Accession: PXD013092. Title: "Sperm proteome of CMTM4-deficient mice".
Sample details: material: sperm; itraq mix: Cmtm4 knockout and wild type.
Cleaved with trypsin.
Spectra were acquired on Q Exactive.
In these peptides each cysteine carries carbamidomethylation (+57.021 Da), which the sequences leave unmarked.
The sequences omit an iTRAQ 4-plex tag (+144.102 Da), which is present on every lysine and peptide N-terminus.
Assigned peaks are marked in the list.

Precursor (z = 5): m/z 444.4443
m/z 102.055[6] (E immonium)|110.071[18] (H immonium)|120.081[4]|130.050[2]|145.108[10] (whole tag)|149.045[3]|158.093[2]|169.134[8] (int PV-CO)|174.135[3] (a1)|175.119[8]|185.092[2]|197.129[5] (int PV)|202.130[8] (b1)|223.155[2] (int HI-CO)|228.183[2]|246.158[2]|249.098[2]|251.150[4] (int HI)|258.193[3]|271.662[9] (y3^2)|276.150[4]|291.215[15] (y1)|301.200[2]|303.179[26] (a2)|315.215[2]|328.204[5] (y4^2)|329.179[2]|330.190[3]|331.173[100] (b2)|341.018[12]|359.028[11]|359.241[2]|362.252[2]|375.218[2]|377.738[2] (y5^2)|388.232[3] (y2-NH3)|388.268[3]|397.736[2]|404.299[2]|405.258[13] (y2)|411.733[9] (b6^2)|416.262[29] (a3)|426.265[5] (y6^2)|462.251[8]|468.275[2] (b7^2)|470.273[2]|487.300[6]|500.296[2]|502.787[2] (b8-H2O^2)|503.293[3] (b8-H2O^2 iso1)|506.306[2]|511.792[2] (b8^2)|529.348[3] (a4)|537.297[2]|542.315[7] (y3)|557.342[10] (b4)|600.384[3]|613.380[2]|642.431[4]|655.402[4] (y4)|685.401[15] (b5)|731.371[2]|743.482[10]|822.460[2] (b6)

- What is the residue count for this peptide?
  It contains 17 residues.

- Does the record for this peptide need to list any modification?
  Modifications to report: none.

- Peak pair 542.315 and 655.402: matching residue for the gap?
  The step is 113.087; leucine or isoleucine (L/I) has residue mass 113.084 and matches it.

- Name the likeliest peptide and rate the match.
  GELIQHISSEEPVLHNK
Estimated probability: 0.90
Not ruled out: none close

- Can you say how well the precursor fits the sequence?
  m/z calculated: 444.4472. Resulting error: -6.6 ppm.